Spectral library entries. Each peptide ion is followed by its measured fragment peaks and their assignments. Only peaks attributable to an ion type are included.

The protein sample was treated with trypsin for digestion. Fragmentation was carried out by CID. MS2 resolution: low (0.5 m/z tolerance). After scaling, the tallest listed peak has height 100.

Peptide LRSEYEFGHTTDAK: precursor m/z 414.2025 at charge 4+
(218.11 24) y2+
(365.04 31) y7++
(389.70 61) b6++
(438.77 100) y8++
(503.15 97) y9++
ID confidence: very high, 98%